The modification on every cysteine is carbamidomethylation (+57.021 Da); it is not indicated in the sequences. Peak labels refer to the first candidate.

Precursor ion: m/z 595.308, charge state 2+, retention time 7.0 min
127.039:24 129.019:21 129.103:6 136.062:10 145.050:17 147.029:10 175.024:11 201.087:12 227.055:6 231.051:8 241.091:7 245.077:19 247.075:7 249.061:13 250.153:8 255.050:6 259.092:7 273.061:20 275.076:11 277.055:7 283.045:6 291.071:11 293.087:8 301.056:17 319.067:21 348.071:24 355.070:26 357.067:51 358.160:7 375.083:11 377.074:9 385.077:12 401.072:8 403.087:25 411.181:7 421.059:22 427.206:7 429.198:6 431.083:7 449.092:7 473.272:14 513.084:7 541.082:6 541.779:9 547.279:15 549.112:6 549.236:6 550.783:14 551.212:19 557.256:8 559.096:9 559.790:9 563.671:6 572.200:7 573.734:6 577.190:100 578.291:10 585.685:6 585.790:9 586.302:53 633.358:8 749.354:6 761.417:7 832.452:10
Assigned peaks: 201.09 (y2-H2O) | 245.08 (b2) | 358.16 (b3) | 429.20 (b4) | 473.27 (y9++) | 541.78 (b10-H2O++) | 550.78 (b10++) | 557.26 (b5) | 586.30 (parent-H2O++) | 633.36 (y6) | 761.42 (y7) | 832.45 (y8)
Proposed sequence: EDIAQKSKAEA
Match confidence: almost certain, 99%
Formula: C49H84N14O20
Bonds covered: 5 of 10
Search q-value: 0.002
Source protein: Keratin, type II cytoskeletal 1 (KRT1, P04264)
Position in protein: 359-369
Taxon: Homo sapiens
Residues whose order the peaks leave open: E1-D2, K6-E10

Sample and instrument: The sample analysed here came from Homo sapiens. Conditions of this sample: strain: A375; material: melanoma cells; extract: MHC class I immunopeptides (mild acid elution); method: Orbitrap Astral, data dependent acquisition. The peptides were not produced by a protease digestion step. The technique used to fragment the peptides was HCD.